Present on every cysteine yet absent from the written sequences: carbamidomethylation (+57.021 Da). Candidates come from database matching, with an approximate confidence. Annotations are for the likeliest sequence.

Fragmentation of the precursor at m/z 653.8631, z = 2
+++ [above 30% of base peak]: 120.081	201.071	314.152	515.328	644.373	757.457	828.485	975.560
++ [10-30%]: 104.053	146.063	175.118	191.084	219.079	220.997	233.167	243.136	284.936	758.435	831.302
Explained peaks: 104.053 (M immonium), 120.081 (F immonium), 175.118 (y1), 191.084 (a2), 201.071 (b2-H2O), 219.079 (b2), 314.152 (b3-H2O), 515.328 (y4), 644.373 (y5), 757.457 (y6), 828.485 (y7), 975.560 (y8)
Assignment: MSLFALEQVLR
Est. probability: 65%
Could also be: MSIFALEQVLR (prob. 35%)
Leucine and isoleucine cannot be told apart here.

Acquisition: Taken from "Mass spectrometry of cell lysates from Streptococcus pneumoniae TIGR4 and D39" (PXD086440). The study's record names Streptococcus pneumoniae TIGR4 and Streptococcus pneumoniae D39. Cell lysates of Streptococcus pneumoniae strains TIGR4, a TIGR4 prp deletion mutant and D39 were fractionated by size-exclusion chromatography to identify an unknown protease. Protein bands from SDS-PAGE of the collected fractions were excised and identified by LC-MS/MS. Protease used: trypsin. The mass spectrometer used for acquisition was Q Exactive HF.